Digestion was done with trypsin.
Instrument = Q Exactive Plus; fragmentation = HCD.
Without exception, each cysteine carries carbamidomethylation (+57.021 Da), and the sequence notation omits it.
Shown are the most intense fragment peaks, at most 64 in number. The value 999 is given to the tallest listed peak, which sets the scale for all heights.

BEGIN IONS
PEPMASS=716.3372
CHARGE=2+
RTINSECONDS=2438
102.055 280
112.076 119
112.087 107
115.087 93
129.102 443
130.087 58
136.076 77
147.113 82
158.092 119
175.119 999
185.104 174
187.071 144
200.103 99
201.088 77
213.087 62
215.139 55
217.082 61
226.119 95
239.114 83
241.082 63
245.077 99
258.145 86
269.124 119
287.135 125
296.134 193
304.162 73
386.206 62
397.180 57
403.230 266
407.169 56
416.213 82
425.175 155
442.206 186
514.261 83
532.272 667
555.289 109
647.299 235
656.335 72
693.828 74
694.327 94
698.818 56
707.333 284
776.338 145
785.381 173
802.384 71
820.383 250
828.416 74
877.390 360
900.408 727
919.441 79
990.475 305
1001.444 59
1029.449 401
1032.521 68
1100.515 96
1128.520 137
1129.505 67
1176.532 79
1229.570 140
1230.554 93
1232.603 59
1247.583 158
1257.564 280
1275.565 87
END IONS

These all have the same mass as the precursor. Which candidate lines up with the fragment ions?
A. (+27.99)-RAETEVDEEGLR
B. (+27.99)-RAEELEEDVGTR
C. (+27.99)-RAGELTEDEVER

The answer is (+27.99)-RAGELTEDEVER, option C. Matches among the b and y ions: 5 for A, 5 for B and 19 for C.

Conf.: good, 90%
Fragment ions: y1+ 175.119, y2+ 304.162, y3+ 403.230, y4+ 532.272, y5+ 647.299, y6+ 776.338, y7+ 877.390, y8+ 990.475, y10+ 1176.532, y11+ 1247.583, b1+ 185.104, b4+ 442.206, b5+ 555.289, b6+ 656.335, b7+ 785.381, b8+ 900.408, b9+ 1029.449, b10+ 1128.520, b11+ 1257.564, y1-NH3+ 158.092, y2-NH3+ 287.135, y3-NH3+ 386.206, y4-H2O+ 514.261, y11-H2O+ 1229.570, y11-NH3+ 1230.554, b2-NH3+ 239.114, b3-NH3+ 296.134, b4-NH3+ 425.175, a10+ 1100.515, parent-H2O++ 707.333, int GE 187.071, int LT 215.139, int ED-CO 217.082, int ED 245.077, immonium E 102.055, immonium R-NH3 112.087